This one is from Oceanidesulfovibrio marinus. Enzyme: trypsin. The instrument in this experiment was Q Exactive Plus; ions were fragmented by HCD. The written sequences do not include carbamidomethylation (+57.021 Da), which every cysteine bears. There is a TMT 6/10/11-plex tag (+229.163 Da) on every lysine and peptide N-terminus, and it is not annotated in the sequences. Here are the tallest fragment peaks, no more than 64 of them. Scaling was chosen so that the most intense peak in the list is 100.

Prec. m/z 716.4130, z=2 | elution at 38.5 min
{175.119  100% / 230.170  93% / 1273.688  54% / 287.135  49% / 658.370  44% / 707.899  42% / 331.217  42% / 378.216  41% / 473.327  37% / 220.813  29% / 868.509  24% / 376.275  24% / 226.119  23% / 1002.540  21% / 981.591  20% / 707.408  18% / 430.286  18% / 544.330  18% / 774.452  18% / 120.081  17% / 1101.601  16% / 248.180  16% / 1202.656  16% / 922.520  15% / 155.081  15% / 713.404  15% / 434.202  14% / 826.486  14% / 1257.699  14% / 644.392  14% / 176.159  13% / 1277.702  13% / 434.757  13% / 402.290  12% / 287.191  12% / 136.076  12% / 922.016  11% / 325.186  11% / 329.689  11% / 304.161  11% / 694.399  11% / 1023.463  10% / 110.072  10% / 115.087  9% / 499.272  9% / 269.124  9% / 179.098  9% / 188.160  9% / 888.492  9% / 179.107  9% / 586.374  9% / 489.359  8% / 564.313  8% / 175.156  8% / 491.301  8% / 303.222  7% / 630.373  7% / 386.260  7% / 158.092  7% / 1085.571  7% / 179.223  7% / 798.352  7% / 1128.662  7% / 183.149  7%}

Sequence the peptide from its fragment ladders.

Precursor record: m/z 716.4130 | charge 2+ | neutral mass 1430.811 Da.

Start at 19.018 (water plus a proton) and follow the y series from the C-terminus:
y1 175.119: +156.101 = R
y2 304.161: +129.042 = E
y4 564.313: +260.152 = a gap, perhaps F + L/I
y6 774.452: +210.139 = a gap, perhaps L/I + P
y7 888.492: +114.040 = N
y8 1002.540: +114.048 = N
y9 1101.601: +99.061 = V
Step from the final y ion to the whole peptide (MH+): 330.22 = T with the terminal +229.16

With a proton (1.007) as the starting point, the b ladder from the N-terminus reads:
b1 331.217: +330.210 = T with the terminal +229.16
b2 430.286: +99.069 = V
b3 544.330: +114.044 = N
b4 658.370: +114.040 = N
b6 868.509: +210.139 = a gap, perhaps L/I + P
b7 981.591: +113.082 = L/I
b8 1128.662: +147.071 = F
b9 1257.699: +129.037 = E
The last b ion falls 156.11 short of MH+ minus water, which corresponds to R

Partial sequence: TVNN<gap 210.139>LFER. I and L are not distinguished.

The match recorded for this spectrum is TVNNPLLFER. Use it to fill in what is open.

PL accounts for the 210.139 gap (calc. 210.137).
Whole peptide: calculated 1430.808 Da, measured 1430.811.

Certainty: firm
Peak assignments: 120.081 = immonium F; 158.092 = y1-NH3; 175.119 = y1; 230.170 = cleaved tag; 287.135 = y2-NH3; 303.222 = a1; 304.161 = y2; 325.186 = NPL internal; 331.217 = b1; 402.290 = a2; 430.286 = b2; 434.202 = y3-NH3; 544.330 = b3; 564.313 = y4; 630.373 = a4; 658.370 = b4; 707.408 = precursor-H2O^2+; 707.899 = precursor-NH3^2+; 774.452 = y6; 868.509 = b6; 888.492 = y7; 981.591 = b7; 1002.540 = y8; 1101.601 = y9; 1128.662 = b8; 1257.699 = b9